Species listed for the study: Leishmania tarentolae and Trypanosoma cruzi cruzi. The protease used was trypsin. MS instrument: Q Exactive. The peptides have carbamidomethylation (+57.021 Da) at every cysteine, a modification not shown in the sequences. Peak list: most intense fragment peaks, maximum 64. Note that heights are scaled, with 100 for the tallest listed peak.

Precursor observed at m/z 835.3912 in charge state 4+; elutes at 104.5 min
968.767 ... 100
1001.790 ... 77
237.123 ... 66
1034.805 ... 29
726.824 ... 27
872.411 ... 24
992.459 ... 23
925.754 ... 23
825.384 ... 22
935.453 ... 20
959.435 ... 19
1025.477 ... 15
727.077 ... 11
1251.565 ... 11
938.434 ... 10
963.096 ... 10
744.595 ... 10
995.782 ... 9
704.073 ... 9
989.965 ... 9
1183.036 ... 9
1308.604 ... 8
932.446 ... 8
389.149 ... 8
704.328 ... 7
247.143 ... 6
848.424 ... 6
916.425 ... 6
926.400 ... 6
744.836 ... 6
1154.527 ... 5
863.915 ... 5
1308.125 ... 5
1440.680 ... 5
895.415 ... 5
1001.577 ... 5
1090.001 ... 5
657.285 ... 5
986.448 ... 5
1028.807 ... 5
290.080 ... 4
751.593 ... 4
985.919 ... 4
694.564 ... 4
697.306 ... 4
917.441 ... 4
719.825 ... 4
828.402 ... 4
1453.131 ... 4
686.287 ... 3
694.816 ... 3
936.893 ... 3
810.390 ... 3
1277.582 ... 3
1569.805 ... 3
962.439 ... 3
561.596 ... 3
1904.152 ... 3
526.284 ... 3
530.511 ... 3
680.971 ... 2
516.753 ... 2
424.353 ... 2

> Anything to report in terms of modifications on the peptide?
No reportable modification.

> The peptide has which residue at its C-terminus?
Residue: alanine (A).

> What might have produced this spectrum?
YAGREISASPSTGYKSAHDAEEGHICEVVFA
Conf.: secure, 99%

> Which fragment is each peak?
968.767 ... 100 b27 3+
1001.790 ... 77 b28 3+
237.123 ... 66 y2
1034.805 ... 29 b29 3+
726.824 ... 27 ?
872.411 ... 24 b25 3+
992.459 ... 23 ?
925.754 ... 23 b26 3+
825.384 ... 22 ?
935.453 ... 20 b9
959.435 ... 19 ?
1025.477 ... 15 b20 2+
727.077 ... 11 ?
1251.565 ... 11 b24 2+
938.434 ... 10 ?
963.096 ... 10 ?
744.595 ... 10 ?
995.782 ... 9 ?
704.073 ... 9 ?
989.965 ... 9 b19 2+
1183.036 ... 9 b23 2+
1308.604 ... 8 ?
932.446 ... 8 b18 2+
389.149 ... 8 int(CEV)
704.328 ... 7 ?
247.143 ... 6 int(VF)
848.424 ... 6 b8
916.425 ... 6 ?
926.400 ... 6 ?
744.836 ... 6 ?
1154.527 ... 5 b22 2+
863.915 ... 5 b17 2+
1308.125 ... 5 b25 2+
1440.680 ... 5 b14
895.415 ... 5 ?
1001.577 ... 5 ?
1090.001 ... 5 b21 2+
657.285 ... 5 ?
986.448 ... 5 ?
1028.807 ... 5 ?
290.080 ... 4 int(CE)
751.593 ... 4 ?
985.919 ... 4 ?
694.564 ... 4 ?
697.306 ... 4 ?
917.441 ... 4 b9-H2O
719.825 ... 4 ?
828.402 ... 4 b16 2+
1453.131 ... 4 ?
686.287 ... 3 ?
694.816 ... 3 ?
936.893 ... 3 ?
810.390 ... 3 ?
1277.582 ... 3 ?
1569.805 ... 3 ?
962.439 ... 3 ?
561.596 ... 3 ?
1904.152 ... 3 ?
526.284 ... 3 ?
530.511 ... 3 ?
680.971 ... 2 ?
516.753 ... 2 b10 2+
424.353 ... 2 ?

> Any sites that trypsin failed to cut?
Total missed: 2 (after R4 and K15).

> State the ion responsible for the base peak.
That peak, m/z 968.767, is b27 3+: the first 27 residues (YAGREISASPSTGYKSAHDAEEGHICE), charge 3+.